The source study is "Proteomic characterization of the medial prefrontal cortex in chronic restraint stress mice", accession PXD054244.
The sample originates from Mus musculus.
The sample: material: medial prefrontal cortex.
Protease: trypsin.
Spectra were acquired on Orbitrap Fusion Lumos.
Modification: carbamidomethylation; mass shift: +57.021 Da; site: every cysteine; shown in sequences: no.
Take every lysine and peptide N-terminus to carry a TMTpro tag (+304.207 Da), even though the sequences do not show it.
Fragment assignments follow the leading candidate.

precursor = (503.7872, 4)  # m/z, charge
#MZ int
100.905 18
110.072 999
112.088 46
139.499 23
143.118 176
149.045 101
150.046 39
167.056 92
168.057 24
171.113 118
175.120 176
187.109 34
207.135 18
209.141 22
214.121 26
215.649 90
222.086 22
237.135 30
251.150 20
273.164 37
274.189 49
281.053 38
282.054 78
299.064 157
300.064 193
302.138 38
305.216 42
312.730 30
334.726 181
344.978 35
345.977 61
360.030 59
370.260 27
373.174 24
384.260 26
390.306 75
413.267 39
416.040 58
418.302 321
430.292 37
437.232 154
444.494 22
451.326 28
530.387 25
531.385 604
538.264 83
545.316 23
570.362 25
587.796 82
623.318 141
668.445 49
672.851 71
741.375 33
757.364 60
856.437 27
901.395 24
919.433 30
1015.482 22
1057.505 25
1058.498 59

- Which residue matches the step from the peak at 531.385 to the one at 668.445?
  The difference is 137.060, which corresponds to histidine (H), residue mass 137.059.

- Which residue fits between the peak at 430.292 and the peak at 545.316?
  The separation is 115.024, consistent with aspartate (D) at residue mass 115.027.

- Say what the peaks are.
  H immonium = 110.072; b2+ = 531.385; b1+ = 418.302; b3++ = 334.726; y1+ = 175.120; int VA-CO = 143.118; y7++ = 437.232; y11++ = 623.318; int VA = 171.113; y3++ = 215.649; y9++ = 538.264; y10++ = 587.796; a1+ = 390.306; y12++ = 672.851; y6-NH3+ = 757.364; y9-NH3+ = 1058.498; b3+ = 668.445; R-NH3 immonium = 112.088; intact tag = 305.216; y3-NH3+ = 413.267; int VSD = 302.138; y4++ = 273.164; y3+ = 430.292; int VS = 187.109; y13++ = 741.375; int HV = 237.135; y7-NH3+ = 856.437; b4++ = 384.260; int VN = 214.121; y9-H2O+ = 1057.505; int AVSD = 373.174; y4+ = 545.316; int HV-CO = 209.141; int LH = 251.150; y3-NH3++ = 207.135

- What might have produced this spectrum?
  LLHVAVSDVNDDVRR - 99%

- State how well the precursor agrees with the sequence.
  The calculated m/z comes out at 503.7857, for an error of +3.1 ppm.

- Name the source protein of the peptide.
  26S proteasome non-ATPase regulatory subunit 1 (Psmd1, Q3TXS7), residues 602 to 616.

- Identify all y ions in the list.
  y1, y3, y4, y7, y9, y10, y11, y12 and y13.

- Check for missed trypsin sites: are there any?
  Missed cleavage count: 1; located after R14.